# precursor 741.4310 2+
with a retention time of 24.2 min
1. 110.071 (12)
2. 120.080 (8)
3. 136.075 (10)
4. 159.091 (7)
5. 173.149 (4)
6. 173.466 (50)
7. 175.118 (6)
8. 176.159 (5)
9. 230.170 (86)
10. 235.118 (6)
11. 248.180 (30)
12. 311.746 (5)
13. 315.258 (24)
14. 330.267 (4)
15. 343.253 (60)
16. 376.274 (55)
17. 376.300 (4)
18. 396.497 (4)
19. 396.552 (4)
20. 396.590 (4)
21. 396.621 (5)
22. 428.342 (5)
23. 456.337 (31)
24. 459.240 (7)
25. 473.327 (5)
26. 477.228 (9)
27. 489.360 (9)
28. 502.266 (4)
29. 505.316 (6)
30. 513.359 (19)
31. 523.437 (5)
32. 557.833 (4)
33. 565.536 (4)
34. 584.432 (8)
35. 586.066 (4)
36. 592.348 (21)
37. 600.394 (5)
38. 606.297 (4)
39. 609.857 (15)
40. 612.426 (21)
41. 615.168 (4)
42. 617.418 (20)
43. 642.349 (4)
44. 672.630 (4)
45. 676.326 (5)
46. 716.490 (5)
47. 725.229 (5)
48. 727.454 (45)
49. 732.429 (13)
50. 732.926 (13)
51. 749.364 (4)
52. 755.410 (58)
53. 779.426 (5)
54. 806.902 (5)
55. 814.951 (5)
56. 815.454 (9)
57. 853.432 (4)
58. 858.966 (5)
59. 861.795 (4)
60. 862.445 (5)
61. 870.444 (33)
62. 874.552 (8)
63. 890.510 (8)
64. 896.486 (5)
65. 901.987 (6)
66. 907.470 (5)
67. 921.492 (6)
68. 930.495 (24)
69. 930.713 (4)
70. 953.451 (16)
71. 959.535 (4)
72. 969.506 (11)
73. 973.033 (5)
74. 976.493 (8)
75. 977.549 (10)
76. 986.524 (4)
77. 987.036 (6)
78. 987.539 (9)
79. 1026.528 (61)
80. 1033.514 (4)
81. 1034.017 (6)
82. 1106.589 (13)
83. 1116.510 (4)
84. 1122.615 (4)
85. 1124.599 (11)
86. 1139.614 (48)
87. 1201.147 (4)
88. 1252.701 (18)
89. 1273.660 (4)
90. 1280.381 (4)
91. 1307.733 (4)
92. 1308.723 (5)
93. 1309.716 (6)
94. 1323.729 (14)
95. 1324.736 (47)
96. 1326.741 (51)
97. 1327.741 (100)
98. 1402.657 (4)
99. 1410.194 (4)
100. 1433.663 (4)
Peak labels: 230.170 (whole tag) | 1026.528 (y7) | 343.253 (b1) | 755.410 (y4) | 376.274 (y1) | 1139.614 (y8) | 727.454 (b5) | 870.444 (y5) | 456.337 (b2) | 315.258 (a1) | 592.348 (y3) | 612.426 (b4) | 513.359 (b3) | 1106.589 (b8) | 732.926 (parent-H2O++ iso1) | 732.429 (parent-H2O++) | 969.506 (y6) | 136.075 (Y immonium) | 977.549 (b7) | 584.432 (a4) | 890.510 (b6) | 505.316 (y2) | 428.342 (a2) | 959.535 (b7-H2O)
Candidate: [TMT6plex]-LLGVDYSEK[TMT6plex] - firm, 99%
PTMs: a TMT 6/10/11-plex tag on the N-terminus and a TMT 6/10/11-plex tag on K9; Chemical formula: C62[13C]8H114N12[15N]2O20; Monoisotopic mass: 1480.8543 Da; Precursor error: -4.6 ppm; Intensity explained: 48%; From protein: Protein-lysine N-methyltransferase EFM4 (EFM4, G0S6J0); Location: 1069-1077; Species: Chaetomium thermophilum

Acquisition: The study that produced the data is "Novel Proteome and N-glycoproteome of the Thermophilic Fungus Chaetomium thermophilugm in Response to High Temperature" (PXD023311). Taxon: Thermochaetoides thermophila. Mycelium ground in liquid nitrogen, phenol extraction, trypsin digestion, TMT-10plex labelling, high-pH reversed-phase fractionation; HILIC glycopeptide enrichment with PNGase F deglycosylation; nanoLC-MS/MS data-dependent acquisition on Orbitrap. Conditions of this sample: strain: CGMCC 3.17990; material: mycelium; medium: CCM medium; time: 3 days growth; temperature: 30, 50 and 55 °C mixed in one TMT set; fraction: 2. Protein cleavage by trypsin. Fragmentation by HCD; spectra measured on Q Exactive Plus.